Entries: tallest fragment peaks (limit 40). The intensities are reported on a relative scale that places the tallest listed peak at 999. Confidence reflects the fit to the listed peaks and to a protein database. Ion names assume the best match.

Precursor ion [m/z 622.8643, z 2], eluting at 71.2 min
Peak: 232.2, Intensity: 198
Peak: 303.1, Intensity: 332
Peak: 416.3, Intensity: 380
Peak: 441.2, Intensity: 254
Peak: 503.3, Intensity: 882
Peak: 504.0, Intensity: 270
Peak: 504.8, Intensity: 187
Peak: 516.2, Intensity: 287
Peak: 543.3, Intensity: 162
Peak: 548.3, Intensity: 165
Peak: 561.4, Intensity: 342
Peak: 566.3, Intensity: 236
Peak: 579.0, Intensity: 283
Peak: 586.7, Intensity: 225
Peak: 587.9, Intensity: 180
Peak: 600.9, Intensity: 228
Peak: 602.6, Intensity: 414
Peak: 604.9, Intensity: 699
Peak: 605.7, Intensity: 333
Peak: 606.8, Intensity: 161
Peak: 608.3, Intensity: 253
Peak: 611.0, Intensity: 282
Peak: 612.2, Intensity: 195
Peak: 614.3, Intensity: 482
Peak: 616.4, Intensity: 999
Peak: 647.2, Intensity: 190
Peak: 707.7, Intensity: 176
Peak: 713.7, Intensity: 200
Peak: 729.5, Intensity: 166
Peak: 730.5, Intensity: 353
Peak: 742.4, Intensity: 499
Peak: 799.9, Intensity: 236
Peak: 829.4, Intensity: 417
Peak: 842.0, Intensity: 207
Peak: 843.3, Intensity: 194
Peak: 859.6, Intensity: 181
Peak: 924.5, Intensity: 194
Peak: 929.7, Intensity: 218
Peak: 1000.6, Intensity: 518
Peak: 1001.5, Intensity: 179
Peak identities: 616.4: y_6; 503.3: y_5; 1000.6: y_10; 742.4: b_7; 614.3: precursor-H2O²⁺; 829.4: b_8; 416.3: y_4; 303.1: y_3; 516.2: b_5; 232.2: y_2; 924.5: b_9-H2O; 1001.5: y_10 13C; 729.5: y_7
First choice: MLAAELISIAGR (0.99)
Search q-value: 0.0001

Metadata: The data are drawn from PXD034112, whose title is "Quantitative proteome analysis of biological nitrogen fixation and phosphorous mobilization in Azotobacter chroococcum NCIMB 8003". Conditions of this sample: organism: Azotobacter chroococcum; strain: NCIMB 8003; material: cells. The digesting enzyme was trypsin. Instrument: Orbitrap Fusion; fragmentation: CID. Expect fragment mass errors of up to 0.5 m/z.